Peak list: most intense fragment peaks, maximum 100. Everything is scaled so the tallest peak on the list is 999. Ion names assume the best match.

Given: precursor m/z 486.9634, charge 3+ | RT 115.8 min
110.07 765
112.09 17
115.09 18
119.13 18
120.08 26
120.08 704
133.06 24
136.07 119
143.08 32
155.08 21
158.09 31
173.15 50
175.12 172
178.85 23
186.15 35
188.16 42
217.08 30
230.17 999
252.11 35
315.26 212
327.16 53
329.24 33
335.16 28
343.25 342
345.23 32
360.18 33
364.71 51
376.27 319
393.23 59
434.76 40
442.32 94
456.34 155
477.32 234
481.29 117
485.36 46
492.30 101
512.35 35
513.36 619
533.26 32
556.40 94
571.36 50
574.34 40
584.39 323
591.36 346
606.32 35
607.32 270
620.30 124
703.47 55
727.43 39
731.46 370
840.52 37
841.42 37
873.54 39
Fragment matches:
| m/z | ion |
|---|---|
| 376.27 | y1 |
| 477.32 | y2 |
| 591.36 | y3 |
| 364.71 | y4++ |
| 343.25 | b1 |
| 456.34 | b2 |
| 513.36 | b3 |
| 584.39 | b4 |
| 731.46 | b5 |
| 434.76 | b6++ |
| 574.34 | y3-NH3 |
| 315.26 | a1 |
| 485.36 | a3 |
| 556.40 | a4 |
| 703.47 | a5 |
| 481.29 | parent-NH3+++ |
| 252.11 | internal HN |
| 110.07 | imm. H |
| 120.08 | imm. F |
| 230.17 | tag ion |
Leading candidate: [TMT6plex]-LLGAFHNTK[TMT6plex] - near certain, 99%
Modifications: a TMT 6/10/11-plex tag on the N-terminus and a TMT 6/10/11-plex tag on K9; Monoisotopic mass: 1457.8760 Da; Error: -5.2 ppm; Matched intensity: 77%; Cleavages seen: 8 of 8; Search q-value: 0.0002; Neutral mass: 1457.868 Da

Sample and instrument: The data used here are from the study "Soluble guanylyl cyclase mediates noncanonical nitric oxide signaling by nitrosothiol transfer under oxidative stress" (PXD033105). Species in the dataset: Mus musculus and Rattus norvegicus. Digestion was done with trypsin. These spectra were measured on Q Exactive HF.